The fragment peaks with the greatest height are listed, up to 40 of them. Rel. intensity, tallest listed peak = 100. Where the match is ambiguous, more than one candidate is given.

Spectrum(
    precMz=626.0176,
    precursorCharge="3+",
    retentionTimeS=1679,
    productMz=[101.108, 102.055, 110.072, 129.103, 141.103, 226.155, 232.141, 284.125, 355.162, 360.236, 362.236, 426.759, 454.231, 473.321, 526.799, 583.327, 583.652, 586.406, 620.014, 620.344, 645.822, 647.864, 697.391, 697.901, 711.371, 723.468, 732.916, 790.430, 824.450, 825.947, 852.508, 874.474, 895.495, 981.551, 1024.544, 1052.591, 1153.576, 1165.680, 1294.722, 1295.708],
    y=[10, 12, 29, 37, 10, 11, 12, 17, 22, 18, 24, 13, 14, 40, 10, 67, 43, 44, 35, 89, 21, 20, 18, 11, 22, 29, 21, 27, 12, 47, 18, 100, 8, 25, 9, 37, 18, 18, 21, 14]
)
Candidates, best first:
  KPADAVEIAEEHLLKGR [99%]
Mods: none
Chemical formula: C82H138N24O26
Monoisotopic mass: 1875.0214 Da
Mass error: +5.1 ppm
Explained intensity: 83%
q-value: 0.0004
Peptide ends: one end was not made by the enzyme
Order not shown by the fragments: G16-R17
Annotation: 874.474 = y16 2+; 620.344 = precursor-NH3 3+; 825.947 = y15 2+; 586.406 = y5; 473.321 = y4; 1052.591 = y9; 620.014 = precursor-H2O 3+; 723.468 = y6; 110.072 = immonium H; 790.430 = y14 2+; 981.551 = y8; 362.236 = y6 2+; 711.371 = b7; 355.162 = internal PADA; 1294.722 = y11; 732.916 = y13 2+; 645.822 = b12 2+; 647.864 = y11 2+; 852.508 = y7; 1153.576 = b11; 697.391 = y12 2+; 360.236 = y3; 1165.680 = y10; 284.125 = internal PAD; 454.231 = internal PADAV; 426.759 = y7 2+; 102.055 = immonium E; 232.141 = y2; 824.450 = b8; 226.155 = b2; 101.108 = a1; 526.799 = y9 2+; 1024.544 = b10; 895.495 = b9

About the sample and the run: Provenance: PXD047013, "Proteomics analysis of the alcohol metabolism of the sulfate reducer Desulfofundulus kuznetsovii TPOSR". The sample is from Desulfofundulus sp. TPOSR. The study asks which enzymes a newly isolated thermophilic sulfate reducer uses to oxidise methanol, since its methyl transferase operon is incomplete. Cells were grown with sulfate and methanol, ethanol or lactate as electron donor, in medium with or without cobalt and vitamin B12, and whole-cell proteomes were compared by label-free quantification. The sample was digested using trypsin. Spectra were acquired by HCD fragmentation; the instrument was Orbitrap Exploris 480.